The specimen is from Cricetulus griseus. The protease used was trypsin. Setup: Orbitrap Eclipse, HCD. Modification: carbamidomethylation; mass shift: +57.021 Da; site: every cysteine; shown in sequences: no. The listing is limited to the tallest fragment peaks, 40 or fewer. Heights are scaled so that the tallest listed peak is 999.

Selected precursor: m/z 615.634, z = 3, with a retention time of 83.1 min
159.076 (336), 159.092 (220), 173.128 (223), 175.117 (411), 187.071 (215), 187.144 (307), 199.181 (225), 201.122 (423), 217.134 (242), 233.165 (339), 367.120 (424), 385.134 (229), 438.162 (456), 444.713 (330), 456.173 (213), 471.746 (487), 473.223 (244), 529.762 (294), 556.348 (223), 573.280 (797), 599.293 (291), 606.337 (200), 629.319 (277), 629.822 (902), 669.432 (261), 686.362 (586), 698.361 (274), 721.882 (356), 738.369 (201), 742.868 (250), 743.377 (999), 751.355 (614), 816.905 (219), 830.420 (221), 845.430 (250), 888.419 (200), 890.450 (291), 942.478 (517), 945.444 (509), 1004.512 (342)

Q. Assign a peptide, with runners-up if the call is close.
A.
- EGDTAILSLGHGSMMAVR (high, 99%)

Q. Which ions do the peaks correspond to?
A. 175.117 [y1 +R], 751.355 [y7], 888.419 [y8 +H], 444.713 [y8^2+], 945.444 [y9 +G], 473.223 [y9^2+], 529.762 [y10^2+ +L], 573.280 [y11^2+ +S], 629.822 [y12^2+ +L], 686.362 [y13^2+ +I], 721.882 [y14^2+ +A], 187.071 [b2 +EG], 385.134 [b4-H2O], 456.173 [b5-H2O], 159.076 [a2], 173.128 [internal-LS-CO], 201.122 [internal-LS]

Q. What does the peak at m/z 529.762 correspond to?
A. The ion observed at m/z 529.762 is y10^2+. It represents the last 10 residues (LGHGSMMAVR), charge 2+.

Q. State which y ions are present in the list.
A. y1, y7, y8, y9, y10, y11, y12, y13 and y14.

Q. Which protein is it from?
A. tRNA (adenine(58)-N(1))-methyltransferase catalytic subunit TRMT61A (Trmt61a, G3H378), residues 12 to 29.

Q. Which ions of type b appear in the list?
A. b2.